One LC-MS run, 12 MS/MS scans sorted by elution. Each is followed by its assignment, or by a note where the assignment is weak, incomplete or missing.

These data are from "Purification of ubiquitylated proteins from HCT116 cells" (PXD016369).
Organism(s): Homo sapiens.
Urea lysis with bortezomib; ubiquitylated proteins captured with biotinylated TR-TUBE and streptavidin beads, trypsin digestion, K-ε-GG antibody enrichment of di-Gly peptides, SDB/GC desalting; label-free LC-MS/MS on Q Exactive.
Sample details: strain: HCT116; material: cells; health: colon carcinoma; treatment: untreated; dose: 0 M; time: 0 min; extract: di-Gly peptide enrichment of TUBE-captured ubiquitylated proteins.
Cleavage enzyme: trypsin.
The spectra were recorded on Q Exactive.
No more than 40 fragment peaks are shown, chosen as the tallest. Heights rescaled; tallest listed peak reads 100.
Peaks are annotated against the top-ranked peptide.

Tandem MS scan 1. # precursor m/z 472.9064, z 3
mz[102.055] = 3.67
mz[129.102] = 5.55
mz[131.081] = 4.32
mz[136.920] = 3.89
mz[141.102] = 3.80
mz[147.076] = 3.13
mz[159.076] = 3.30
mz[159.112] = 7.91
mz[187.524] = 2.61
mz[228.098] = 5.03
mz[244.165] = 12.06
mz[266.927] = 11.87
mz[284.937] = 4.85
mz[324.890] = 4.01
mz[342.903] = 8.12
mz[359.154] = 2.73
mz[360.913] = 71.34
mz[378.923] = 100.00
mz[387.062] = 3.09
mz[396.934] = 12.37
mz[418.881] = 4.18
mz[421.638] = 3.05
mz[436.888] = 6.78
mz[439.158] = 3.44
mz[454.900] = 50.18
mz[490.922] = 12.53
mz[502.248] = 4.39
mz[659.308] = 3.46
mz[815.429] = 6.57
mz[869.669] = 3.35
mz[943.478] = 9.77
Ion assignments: y2 = 244.165, y8 = 943.478, a2 = 159.112, y6 = 815.429, y1-H2O = 129.102, y4 = 502.248, imm. E = 102.055, y12++ = 659.308
Sequence: VSSAEGAAK[GG]EEPK
Conf.: high, 90%
Runners-up: none
Elemental formula: C58H97N17O24
Calculated monoisotopic mass: 1415.6892 Da

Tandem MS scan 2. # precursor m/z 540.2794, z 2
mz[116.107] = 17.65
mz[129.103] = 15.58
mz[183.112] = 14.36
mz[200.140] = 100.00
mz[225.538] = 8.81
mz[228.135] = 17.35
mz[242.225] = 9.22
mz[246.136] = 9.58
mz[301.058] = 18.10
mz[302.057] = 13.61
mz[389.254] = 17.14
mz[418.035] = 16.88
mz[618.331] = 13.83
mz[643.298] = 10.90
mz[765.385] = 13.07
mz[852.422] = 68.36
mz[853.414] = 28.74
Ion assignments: a2 = 200.140, y6 = 852.422, b2 = 228.135, y2 = 389.254, y1-H2O = 129.103, y4 = 618.331, y5 = 765.385
Sequence: NISFNDK[GG]K
Conf.: high, 95%
Runners-up: none
Elemental formula: C46H74N14O16
Calculated monoisotopic mass: 1078.5407 Da

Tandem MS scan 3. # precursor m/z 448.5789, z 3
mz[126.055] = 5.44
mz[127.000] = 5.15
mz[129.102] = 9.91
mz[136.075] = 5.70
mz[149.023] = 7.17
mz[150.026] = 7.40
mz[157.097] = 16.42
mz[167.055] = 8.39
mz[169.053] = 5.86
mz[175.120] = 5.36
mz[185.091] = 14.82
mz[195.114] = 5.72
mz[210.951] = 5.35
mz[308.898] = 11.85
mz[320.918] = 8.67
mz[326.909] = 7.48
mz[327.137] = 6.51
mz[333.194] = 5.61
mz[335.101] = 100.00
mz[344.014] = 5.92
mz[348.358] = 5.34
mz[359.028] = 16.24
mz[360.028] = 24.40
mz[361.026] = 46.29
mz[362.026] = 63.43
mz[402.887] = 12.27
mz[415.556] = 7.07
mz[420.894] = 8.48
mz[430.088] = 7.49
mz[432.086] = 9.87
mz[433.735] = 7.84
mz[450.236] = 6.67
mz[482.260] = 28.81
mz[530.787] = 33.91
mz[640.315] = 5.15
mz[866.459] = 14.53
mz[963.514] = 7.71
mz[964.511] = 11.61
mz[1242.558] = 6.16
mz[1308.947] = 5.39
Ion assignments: y8++ = 530.787, y7++ = 482.260, y6 = 866.459, y1-H2O = 129.102, y6++ = 433.735, y7 = 963.514, y10+++ = 415.556, y2 = 333.194
Sequence: VPSPPPGHK[GG]WK
Conf.: high, 90%
Runners-up: none
Elemental formula: C63H94N18O15
Calculated monoisotopic mass: 1342.7146 Da

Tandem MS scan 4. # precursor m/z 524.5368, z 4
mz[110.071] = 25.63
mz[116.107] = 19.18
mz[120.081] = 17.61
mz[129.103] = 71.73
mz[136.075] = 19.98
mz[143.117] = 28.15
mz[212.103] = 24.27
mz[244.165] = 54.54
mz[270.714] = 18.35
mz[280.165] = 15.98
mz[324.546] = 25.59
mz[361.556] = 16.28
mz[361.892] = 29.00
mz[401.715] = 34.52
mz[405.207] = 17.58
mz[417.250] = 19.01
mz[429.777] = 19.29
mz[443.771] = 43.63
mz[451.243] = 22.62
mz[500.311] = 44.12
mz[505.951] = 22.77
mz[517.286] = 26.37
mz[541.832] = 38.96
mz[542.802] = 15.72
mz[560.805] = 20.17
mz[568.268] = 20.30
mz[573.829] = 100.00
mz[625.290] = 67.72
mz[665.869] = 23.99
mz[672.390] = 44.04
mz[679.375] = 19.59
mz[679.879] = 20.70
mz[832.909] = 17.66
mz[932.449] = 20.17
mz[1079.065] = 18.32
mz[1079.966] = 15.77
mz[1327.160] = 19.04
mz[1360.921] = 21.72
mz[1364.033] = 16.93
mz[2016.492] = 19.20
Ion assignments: b9++ = 573.829, y1-H2O = 129.103, y6 = 625.290, b8++ = 500.311, b7++ = 443.771, b11++ isotope = 679.879, y5 = 568.268, y9-NH3 = 932.449, imm. Y = 136.075, b11++ = 679.375, imm. F = 120.081, y4 = 405.207
Sequence: RRFKGQILM[Oxidation]PNIGYGSNK
Conf.: high, 90%
Runners-up: none
Elemental formula: C92H151N29O25S
Calculated monoisotopic mass: 2094.1157 Da

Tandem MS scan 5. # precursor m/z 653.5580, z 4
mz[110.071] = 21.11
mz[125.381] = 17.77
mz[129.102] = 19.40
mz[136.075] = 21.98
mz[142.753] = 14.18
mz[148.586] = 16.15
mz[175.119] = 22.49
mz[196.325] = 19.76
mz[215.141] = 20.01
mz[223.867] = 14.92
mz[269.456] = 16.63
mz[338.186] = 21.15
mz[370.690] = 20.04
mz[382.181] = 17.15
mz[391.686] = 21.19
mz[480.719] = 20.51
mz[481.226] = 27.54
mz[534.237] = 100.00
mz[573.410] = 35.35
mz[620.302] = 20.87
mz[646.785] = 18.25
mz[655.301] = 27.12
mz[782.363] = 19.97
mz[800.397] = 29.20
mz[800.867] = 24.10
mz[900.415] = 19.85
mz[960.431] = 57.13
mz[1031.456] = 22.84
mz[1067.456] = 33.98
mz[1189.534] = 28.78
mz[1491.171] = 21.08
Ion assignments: b10++ = 534.237, y6 = 960.431, b10 = 1067.456, y5 = 800.397, y9 = 1189.534, b12++ = 655.301, y7 = 1031.456, y1 = 175.119, imm. Y = 136.075, b7++ = 391.686, y2 = 338.186, imm. H = 110.071, y6++ = 480.719, b7 = 782.363, b12-NH3++ = 646.785
Sequence: TGVHHYSGNNIELGTAC[Carbamidomethyl]GK[GG]YYR
Conf.: high, 90%
Runners-up: none
Elemental formula: C112H167N35O36S
Calculated monoisotopic mass: 2610.2034 Da

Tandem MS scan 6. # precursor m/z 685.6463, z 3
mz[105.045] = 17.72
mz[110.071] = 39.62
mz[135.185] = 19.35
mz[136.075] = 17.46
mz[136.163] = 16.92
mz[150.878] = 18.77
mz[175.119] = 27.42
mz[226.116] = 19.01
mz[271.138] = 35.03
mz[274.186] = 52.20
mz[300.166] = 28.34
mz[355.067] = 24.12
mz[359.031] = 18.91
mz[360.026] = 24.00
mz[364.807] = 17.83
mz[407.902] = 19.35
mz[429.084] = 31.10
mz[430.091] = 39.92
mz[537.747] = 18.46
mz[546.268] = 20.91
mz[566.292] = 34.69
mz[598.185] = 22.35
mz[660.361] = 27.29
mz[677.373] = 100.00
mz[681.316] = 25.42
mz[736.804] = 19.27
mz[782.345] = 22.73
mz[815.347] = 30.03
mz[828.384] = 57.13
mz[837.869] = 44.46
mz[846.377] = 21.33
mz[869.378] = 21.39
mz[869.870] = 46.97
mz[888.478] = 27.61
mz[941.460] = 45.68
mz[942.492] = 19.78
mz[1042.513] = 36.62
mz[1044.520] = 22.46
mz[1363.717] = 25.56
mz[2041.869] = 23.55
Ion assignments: y6 = 828.384, y2 = 274.186, y14-NH3++ = 869.870, y7 = 941.460, imm. H = 110.071, y8 = 1042.513, y4 = 566.292, b2 = 300.166, y1 = 175.119, y5 = 681.316, y14-H2O++ = 869.378, b12-NH3++ = 736.804, imm. Y = 136.075
Sequence: GK[GG]QM[Oxidation]EDGHTLFDYEVR
Conf.: very high, 99%
Runners-up: none
Elemental formula: C87H131N25O31S
Calculated monoisotopic mass: 2053.9164 Da

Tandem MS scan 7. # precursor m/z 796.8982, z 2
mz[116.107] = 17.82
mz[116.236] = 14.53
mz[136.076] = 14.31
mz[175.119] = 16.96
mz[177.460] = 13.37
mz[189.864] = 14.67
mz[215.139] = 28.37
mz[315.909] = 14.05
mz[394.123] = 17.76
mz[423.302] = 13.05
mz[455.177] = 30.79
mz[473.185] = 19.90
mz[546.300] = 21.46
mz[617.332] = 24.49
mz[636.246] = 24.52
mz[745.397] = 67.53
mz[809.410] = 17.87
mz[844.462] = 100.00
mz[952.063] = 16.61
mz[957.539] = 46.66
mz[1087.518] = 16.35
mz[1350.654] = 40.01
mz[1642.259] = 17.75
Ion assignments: y6 = 844.462, y5 = 745.397, y7 = 957.539, y10 = 1350.654, b4-H2O = 455.177, a2 = 215.139, b5 = 636.246, y4 = 617.332, y3 = 546.300, b4 = 473.185, DDY internal = 394.123, y1 = 175.119, imm. Y = 136.076
Sequence: EIDDYIVQAK[GG]ER
Conf.: very high, 99%
Runners-up: none
Elemental formula: C68H109N19O25
Calculated monoisotopic mass: 1591.7842 Da

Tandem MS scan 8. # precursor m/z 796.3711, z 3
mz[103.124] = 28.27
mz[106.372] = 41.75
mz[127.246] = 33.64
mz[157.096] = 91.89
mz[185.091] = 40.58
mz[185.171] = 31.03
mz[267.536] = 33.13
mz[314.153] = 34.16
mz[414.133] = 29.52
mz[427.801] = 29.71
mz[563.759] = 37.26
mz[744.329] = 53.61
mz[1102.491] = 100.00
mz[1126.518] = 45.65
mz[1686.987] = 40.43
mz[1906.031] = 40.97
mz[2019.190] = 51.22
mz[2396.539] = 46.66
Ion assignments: a2 = 157.096, y6 = 744.329, y10 = 1126.518, b2 = 185.091, y10++ = 563.759
Sequence: SPPGGPEPQDK[GG]GPDGLSFYGDR
Conf.: low, 60%
Runners-up: none

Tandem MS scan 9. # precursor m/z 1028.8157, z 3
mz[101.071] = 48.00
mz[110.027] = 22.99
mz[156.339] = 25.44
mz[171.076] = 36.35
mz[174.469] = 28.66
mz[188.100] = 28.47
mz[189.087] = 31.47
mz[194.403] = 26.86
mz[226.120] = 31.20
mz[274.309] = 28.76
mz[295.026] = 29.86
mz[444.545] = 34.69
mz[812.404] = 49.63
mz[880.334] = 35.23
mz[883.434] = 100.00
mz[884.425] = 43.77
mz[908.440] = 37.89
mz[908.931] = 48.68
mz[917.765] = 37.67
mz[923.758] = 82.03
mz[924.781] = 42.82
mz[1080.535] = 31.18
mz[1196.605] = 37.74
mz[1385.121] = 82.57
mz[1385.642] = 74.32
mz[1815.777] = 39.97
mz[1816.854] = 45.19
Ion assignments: y7 = 883.434, y6 = 812.404, imm. Q = 101.071, y14++ = 908.440, y9 = 1196.605, b2-H2O = 171.076, b2 = 189.087
Sequence: STQPQQNNEELPTYEEAK[GG]AQSQFFR
Conf.: low, 60%
Runners-up: none

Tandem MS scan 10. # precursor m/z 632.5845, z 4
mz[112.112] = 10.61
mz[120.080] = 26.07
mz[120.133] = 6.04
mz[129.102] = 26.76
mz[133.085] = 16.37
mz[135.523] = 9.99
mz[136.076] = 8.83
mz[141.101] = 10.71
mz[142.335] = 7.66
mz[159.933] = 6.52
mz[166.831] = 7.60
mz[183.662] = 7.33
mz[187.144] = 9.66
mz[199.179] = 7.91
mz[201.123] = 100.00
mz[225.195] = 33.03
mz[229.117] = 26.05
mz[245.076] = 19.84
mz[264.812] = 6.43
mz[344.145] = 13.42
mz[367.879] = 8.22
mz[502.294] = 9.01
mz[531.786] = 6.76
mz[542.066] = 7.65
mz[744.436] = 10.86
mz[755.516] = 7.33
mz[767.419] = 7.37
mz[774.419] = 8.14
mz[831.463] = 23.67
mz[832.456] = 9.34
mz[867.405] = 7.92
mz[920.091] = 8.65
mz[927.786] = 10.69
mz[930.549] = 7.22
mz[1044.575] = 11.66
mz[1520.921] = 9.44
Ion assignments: a2 = 201.123, y1-H2O = 129.102, imm. F = 120.080, b2 = 229.117, y7 = 831.463, DE internal = 245.076, b3 = 344.145, y9 = 1044.575, y6 = 744.436, y5 = 502.294, y8 = 930.549
Sequence: DLDEVLQTHSVFVNVSK[GG]GQVAK
Conf.: high, 90%
Runners-up: none
Elemental formula: C110H179N31O37
Calculated monoisotopic mass: 2526.3078 Da

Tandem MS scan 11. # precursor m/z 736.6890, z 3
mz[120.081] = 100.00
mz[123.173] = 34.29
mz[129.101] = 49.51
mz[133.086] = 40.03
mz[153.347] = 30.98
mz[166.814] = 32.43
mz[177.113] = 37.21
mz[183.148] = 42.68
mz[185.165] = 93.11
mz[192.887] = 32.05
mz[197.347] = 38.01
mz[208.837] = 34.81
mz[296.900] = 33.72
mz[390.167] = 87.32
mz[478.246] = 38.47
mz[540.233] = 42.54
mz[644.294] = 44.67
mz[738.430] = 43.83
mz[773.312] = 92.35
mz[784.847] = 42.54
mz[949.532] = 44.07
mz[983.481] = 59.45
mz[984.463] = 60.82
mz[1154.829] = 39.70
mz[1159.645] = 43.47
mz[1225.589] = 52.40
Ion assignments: imm. F = 120.081, y6 = 773.312, PYE internal = 390.167, b8 = 983.481, b10 = 1225.589, b5 = 644.294
Sequence: TNGK[GG]EPELLEPIPYEFM[Oxidation]A
Conf.: low, 60%
Runners-up: none

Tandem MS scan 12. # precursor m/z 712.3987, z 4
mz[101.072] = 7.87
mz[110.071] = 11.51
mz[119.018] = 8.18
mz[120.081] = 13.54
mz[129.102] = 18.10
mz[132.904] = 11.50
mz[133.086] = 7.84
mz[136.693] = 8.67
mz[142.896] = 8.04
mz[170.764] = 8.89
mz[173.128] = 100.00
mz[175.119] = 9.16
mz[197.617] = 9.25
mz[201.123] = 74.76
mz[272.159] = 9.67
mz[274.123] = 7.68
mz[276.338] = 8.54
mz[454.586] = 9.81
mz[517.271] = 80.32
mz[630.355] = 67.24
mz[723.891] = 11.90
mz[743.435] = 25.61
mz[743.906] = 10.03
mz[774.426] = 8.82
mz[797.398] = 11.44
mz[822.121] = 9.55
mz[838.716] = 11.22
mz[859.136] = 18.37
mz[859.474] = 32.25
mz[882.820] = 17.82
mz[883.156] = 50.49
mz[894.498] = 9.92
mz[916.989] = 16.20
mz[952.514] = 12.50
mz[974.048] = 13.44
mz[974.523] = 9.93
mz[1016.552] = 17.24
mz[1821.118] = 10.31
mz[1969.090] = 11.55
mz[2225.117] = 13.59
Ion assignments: a2 = 173.128, y5 = 517.271, b2 = 201.123, y6 = 630.355, y24+++ isotope = 883.156, b16++ = 859.474, y7 = 743.435, y23+++ = 859.136, y24+++ = 882.820, y9 = 1016.552, y17++ = 974.048, imm. H = 110.071, b3 = 272.159, y1 = 175.119, LC[Carbamidomethyl] internal = 274.123
Sequence: SLAPSIHGHDYVKKAILC[Carbamidomethyl]LLLGGVER
Conf.: high, 90%
Runners-up: none
Elemental formula: C128H212N36O35S
Calculated monoisotopic mass: 2845.5637 Da